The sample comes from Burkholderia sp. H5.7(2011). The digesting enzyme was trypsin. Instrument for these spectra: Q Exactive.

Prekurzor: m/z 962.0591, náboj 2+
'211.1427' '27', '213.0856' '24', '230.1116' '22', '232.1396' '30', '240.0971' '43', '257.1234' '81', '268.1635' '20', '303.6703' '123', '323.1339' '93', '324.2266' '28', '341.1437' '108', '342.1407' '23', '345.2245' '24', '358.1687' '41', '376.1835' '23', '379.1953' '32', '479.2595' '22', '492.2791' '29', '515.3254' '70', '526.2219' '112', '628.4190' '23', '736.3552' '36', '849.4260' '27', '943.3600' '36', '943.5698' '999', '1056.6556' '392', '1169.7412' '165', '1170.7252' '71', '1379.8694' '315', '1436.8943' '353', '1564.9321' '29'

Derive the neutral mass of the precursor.
That works out to 1922.104 Da: (m/z − 1.00728) × 2.

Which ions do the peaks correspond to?
ion	m/z
internal PL	211.1427
b2-H2O+	213.0856
internal TQ	230.1116
y2+	232.1396
internal QQ	257.1234
internal GPL	268.1635
internal PLL	324.2266
b3-H2O+	341.1437
y3+	345.2245
internal TQQ	358.1687
y5+	515.3254
b5-H2O+	526.2219
y6+	628.4190
b7-H2O+	736.3552
y9+	943.5698
y10+	1056.6556
y11+	1169.7412
y13+	1379.8694
y14+	1436.8943
y15+	1564.9321

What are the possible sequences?
  ETQQGPLLIPFAIGLIGR - 0.99

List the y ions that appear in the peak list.
y2, y3, y5, y6, y9, y10, y11, y13, y14 and y15.

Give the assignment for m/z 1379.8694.
The peak at m/z 1379.8694 is the ion y13+, which here means the last 13 residues (PLLIPFAIGLIGR), charge 1+.

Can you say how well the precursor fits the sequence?
Referenced to the computed m/z of 962.0567, the error is +2.5 ppm.